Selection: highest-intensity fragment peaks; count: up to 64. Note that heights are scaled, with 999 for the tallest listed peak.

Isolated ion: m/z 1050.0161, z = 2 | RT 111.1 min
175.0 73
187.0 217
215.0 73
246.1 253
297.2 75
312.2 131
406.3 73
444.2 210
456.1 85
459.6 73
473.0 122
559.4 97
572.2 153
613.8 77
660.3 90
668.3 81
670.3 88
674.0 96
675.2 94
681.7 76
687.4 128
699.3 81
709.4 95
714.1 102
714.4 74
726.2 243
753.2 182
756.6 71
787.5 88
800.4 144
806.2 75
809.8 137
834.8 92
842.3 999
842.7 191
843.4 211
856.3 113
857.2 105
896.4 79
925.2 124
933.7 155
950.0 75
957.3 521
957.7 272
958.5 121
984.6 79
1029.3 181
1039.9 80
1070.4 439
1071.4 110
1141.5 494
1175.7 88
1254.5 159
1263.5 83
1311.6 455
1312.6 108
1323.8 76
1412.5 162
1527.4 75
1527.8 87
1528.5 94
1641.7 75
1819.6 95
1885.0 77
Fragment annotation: y1 at 175.0, a2 at 187.0, b2 at 215.0, y2 at 246.1, y4 at 444.2, y5 at 559.4, b6 at 572.2, b7-NH3 at 670.3, y6 at 674.0, b7 at 687.4, y8 at 842.3, y9 at 957.3, b11 at 1029.3, y10 at 1070.4, y10 13C at 1071.4, y11 at 1141.5, y12 at 1254.5, y13 at 1311.6, y13 13C at 1312.6, y14 at 1412.5, y15 at 1527.8, y16 at 1641.7, y19 at 1885.0
ID: TLADGNDTGLALDPADDVVAR (99%)
Modifications: none
Formula: C87H143N25O35
Precursor mass error: -0.1 ppm
Cleavages seen: 15 of 20
Protein match: Non-ribosomal peptide synthetase (H16_B1683, Q0K0K6)
Location: 459-479
Organism: Cupriavidus necator
Residues the ladder does not order: T1-L2, A3-G5, P14-A15

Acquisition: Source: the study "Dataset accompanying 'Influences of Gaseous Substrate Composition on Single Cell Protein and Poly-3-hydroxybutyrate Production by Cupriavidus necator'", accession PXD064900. The origin of the sample is Cupriavidus necator H16. Experimental condition: strain: H16 (ATCC 17699); material: cell pellet; medium: defined minimal medium DSM 55 modified. Protease: trypsin. Instrument: Orbitrap Fusion Lumos. Fragment tolerance: 0.5 m/z.